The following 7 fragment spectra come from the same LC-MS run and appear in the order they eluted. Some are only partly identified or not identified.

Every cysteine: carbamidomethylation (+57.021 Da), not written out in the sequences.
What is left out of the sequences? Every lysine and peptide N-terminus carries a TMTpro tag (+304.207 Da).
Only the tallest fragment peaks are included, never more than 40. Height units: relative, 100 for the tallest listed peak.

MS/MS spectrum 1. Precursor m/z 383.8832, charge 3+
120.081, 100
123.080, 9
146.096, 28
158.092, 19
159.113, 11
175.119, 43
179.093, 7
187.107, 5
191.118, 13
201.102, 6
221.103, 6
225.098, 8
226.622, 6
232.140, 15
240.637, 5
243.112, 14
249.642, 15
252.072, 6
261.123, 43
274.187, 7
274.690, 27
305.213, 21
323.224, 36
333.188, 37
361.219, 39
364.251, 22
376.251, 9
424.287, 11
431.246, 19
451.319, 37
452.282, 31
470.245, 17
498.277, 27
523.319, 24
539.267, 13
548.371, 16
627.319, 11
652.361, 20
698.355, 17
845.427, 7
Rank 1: FAEHSVR
Reliability: secure
Matched intensity: 51%
From protein: Evolutionarily conserved signaling intermediate in Toll pathway, mitochondrial (ECSIT, Q9BQ95)
Peak identities: y1 at 175.12; y2 at 274.19; y3 at 361.22; y4 at 498.28; y4^2+ at 249.64; y5 at 627.32; y6 at 698.36; b1 at 452.28; b2 at 523.32; b3 at 652.36; y1-NH3 at 158.09; y4-H2O^2+ at 240.64; a1 at 424.29; int SV-CO at 159.11; int SV at 187.11; int HS at 225.10; imm. F at 120.08; tag ion at 305.21

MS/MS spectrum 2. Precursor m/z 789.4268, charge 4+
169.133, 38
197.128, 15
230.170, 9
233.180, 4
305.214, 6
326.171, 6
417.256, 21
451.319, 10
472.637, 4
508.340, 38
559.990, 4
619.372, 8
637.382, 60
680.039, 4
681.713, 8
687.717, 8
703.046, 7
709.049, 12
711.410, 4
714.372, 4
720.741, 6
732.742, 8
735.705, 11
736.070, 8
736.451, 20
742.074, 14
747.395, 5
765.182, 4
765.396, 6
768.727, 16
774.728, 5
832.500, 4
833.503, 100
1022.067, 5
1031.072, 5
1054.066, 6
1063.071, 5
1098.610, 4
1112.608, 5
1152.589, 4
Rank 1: ATIRPAKSM[+15.9949]DS[+79.9663]LCSVPVEGK
Reliability: outside chance
Alternatives: ATIRPAKS[+79.9663]M[+15.9949]DSLCSVPVEGK [outside chance]; ATIRPAKSM[+15.9949]DSLCS[+79.9663]VPVEGK [outside chance]; AT[+79.9663]IRPAKSM[+15.9949]DSLCSVPVEGK [outside chance]
Positional isomers that this scan does not fully resolve.
From protein: Rho GTPase-activating protein 31 (ARHGAP31, Q2M1Z3)
Peak identities for the leading candidate: y1 at 451.32; y2 at 508.34; y3 at 637.38; y4 at 736.45; y5 at 833.50; y5^2+ at 417.26; b15^3+ at 774.73; y3-H2O at 619.37; b14-H3PO4^2+ at 1063.07; b15-H3PO4^2+ at 1112.61; b15-H2O^2+ at 1152.59; int VP-CO at 169.13; int VP at 197.13; int PVE at 326.17; tag ion at 305.21

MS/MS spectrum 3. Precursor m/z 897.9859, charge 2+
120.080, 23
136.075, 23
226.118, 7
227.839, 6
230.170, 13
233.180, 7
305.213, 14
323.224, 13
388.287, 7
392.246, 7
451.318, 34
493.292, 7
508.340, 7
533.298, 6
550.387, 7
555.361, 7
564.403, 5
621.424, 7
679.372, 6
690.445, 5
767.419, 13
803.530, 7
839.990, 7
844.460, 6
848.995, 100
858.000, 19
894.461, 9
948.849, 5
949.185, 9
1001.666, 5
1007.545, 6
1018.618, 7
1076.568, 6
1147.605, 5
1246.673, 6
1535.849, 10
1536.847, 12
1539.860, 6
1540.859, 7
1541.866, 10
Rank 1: STWSQLS[+79.9663]AVK
Reliability: secure
Matched intensity: 50%
From protein: Rho guanine nucleotide exchange factor 26 (ARHGEF26, Q96DR7)
Peak identities: y1 at 451.32; y2 at 550.39; y3 at 621.42; b1 at 392.25; b2 at 493.29; b3 at 679.37; b5 at 894.46; b6 at 1007.55; y4-H3PO4 at 690.45; y5-H3PO4 at 803.53; y7-H3PO4 at 1018.62; b7-H3PO4 at 1076.57; b8-H3PO4 at 1147.61; b9-H3PO4 at 1246.67; precursor-H3PO4^2+ at 849.00; tag ion at 305.21

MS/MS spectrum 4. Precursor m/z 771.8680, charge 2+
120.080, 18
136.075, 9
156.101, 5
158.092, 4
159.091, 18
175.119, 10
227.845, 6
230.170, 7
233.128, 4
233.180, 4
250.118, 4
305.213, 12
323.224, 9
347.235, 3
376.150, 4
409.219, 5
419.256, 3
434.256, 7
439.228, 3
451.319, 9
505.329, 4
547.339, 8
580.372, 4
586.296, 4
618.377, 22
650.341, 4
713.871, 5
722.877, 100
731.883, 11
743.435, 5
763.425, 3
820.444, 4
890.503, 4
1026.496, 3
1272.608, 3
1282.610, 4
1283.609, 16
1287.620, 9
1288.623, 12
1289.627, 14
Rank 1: NSSGLGFS[+79.9663]FSR
Reliability: probable
Matched intensity: 43%
From protein: Tyrosine-protein phosphatase non-receptor type 13 (PTPN13, Q12923)
Peak identities: y1 at 175.12; y3 at 409.22; b1 at 419.26; b4 at 650.34; b5 at 763.43; b6 at 820.44; y1-NH3 at 158.09; y10-H3PO4 at 1026.50; precursor-H3PO4^2+ at 722.88; imm. F at 120.08; tag ion at 305.21

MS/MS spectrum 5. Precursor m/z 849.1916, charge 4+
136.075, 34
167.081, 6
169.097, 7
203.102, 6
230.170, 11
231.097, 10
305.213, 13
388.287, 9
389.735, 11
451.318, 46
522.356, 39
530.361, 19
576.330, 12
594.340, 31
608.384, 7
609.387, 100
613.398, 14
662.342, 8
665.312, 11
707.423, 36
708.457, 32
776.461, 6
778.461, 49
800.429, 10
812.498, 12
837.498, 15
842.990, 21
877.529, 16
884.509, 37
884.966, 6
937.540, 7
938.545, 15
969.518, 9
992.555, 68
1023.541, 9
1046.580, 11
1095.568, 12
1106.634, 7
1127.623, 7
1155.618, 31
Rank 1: STTLAVDYPKT[+79.9663]PTGS[+79.9663]PATEVSAK
Reliability: favoured
Alternatives: STTLAVDYPKT[+79.9663]PT[+79.9663]GSPATEVSAK [outside chance]
Positional isomers that this scan does not fully resolve.
From protein: Lysine-specific demethylase 2B (KDM2B, Q8NHM5)
Peak identities for the leading candidate: y1 at 451.32; y2 at 522.36; y3 at 609.39; y4 at 708.46; y5 at 837.50; y6 at 938.55; y8 at 1106.63; b3 at 594.34; b4 at 707.42; b5 at 778.46; b6 at 877.53; b7 at 992.56; b8 at 1155.62; b10^2+ at 842.99; b3-H2O at 576.33; b11-H3PO4^2+ at 884.51; b13-H2O^2+ at 1023.54; b15-H3PO4^2+ at 1095.57; a8 at 1127.62; int PA at 169.10; int TT at 203.10; int TE at 231.10; int PK at 530.36; imm. Y at 136.08; tag ion at 305.21

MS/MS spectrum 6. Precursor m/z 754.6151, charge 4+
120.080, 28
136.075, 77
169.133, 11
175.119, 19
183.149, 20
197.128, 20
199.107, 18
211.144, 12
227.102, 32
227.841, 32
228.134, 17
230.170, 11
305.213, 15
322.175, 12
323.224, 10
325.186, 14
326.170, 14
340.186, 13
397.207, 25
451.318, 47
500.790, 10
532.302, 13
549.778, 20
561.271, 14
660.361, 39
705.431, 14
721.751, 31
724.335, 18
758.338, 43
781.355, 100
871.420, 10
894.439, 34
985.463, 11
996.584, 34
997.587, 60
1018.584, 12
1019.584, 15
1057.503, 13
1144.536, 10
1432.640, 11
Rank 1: ST[+79.9663]GQLNLSTSPINSSSYLGYNSNAR
Reliability: uncertain
Alternatives: S[+79.9663]TGQLNLSTSPINSSSYLGYNSNAR [uncertain]
Positional isomers that this scan does not fully resolve.
From protein: Protein furry homolog-like (FRYL, O94915)
Peak identities for the leading candidate: y1 at 175.12; y5 at 561.27; y6 at 724.34; y7 at 781.36; y8 at 894.44; y9 at 1057.50; y10 at 1144.54; y13 at 1432.64; b4 at 758.34; b5 at 871.42; b6 at 985.46; b3-H3PO4 at 532.30; b4-H3PO4 at 660.36; int PI-CO at 183.15; int PI at 211.14; int LN at 228.13; int PIN at 325.19; imm. Y at 136.08; tag ion at 305.21

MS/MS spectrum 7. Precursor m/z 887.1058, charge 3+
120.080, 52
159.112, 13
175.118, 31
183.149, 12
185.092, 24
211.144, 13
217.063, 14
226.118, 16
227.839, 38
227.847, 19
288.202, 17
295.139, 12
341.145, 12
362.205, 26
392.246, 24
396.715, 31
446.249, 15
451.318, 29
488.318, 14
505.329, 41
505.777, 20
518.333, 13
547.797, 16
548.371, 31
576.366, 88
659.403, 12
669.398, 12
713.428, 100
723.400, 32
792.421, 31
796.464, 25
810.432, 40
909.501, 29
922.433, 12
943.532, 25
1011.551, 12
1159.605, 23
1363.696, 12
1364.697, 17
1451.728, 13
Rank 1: SLAM[+15.9949]SVTTSGFSEFT[+79.9663]PQSILR
Reliability: secure
Matched intensity: 65%
From protein: Protein ELYS (AHCTF1, Q8WYP5)
Peak identities: y1 at 175.12; y2 at 288.20; y4 at 488.32; y6 at 713.43; b1 at 392.25; b2 at 505.33; b3 at 576.37; b4 at 723.40; b5 at 810.43; b6 at 909.50; y7-H3PO4 at 796.46; y8-H3PO4 at 943.53; y10-H3PO4 at 1159.61; y12-H3PO4 at 1363.70; b4-CH4SO at 659.40; b5-H2O at 792.42; a3 at 548.37; int PQ at 226.12; imm. F at 120.08; y12-H3PO4 iso1 at 1364.70

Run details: Species sampled: Homo sapiens. Experimental condition: method: TMTpro 18-plex, Orbitrap HCD MS2. Digest: trypsin. Fragment ions were generated by HCD.